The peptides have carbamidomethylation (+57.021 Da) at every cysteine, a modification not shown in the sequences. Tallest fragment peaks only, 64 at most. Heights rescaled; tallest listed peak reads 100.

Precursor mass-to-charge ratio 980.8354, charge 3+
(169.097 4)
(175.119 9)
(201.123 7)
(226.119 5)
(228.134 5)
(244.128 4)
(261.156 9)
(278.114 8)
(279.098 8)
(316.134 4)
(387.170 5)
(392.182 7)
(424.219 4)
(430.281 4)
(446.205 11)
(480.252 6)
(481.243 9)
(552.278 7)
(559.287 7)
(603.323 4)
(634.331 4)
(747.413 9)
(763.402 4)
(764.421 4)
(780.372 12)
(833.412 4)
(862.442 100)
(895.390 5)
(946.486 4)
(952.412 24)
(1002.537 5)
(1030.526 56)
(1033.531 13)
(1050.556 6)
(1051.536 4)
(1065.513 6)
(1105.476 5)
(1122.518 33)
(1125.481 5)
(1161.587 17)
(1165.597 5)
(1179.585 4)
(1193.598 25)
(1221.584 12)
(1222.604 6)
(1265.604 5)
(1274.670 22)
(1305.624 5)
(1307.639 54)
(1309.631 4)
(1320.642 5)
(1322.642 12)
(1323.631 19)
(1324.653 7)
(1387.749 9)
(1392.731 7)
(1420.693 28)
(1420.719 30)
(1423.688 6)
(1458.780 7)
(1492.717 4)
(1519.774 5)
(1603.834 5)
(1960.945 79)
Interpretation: RTFTQLDPAYNLVTVVGLGDNNAGYNK
Match probability: 99%
Modifications: none | Molecular formula: C130H202N36O42 | Theoretical neutral mass: 2939.4777 Da | Precursor mass error: +2.3 ppm | Cleavages seen: 19 of 26 | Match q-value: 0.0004 | Protein: Cytosol aminopeptidase (g.25466, A0A1B6F785) | Neutral mass: 2939.484 Da | Order not fixed by the main ion series: R1-Q5, G17-L18, N26-K27
Identified fragments: 261.16 y(2) +NK; 424.22 y(3) +Y; 481.24 y(4) +G; 552.28 y(5) +A; 780.37 y(7) +NN; 895.39 y(8) +D; 952.41 y(9) +G; 1122.52 y(11) +GL; 1221.58 y(12) +V; 1320.64 y(13) +V; 634.33 b(5); 747.41 b(6) +L; 862.44 b(7) +D; 480.25 b(8)++ +P; 1030.53 b(9) +A; 1193.60 b(10) +Y; 1307.64 b(11) +N; 1420.72 b(12) +L; 1519.77 b(13) +V; 244.13 y(2)-NH3; 1002.54 a(9); 1165.60 a(10); 1392.73 a(12); 169.10 int(PA); 201.12 int(VT); 228.13 int(NL); 278.11 int(YN); 446.21 int(PAYN); 559.29 int(PAYNL)

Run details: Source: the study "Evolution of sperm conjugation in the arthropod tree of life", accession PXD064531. Sample conditions: organism: Cuerna striata; material: spermatostyles (pooled from several males); extract: SDS-PAGE gel slice, in-gel tryptic digest; fraction: gel slice 2. Peptides were generated by digestion with trypsin. Measured on Orbitrap Fusion Lumos.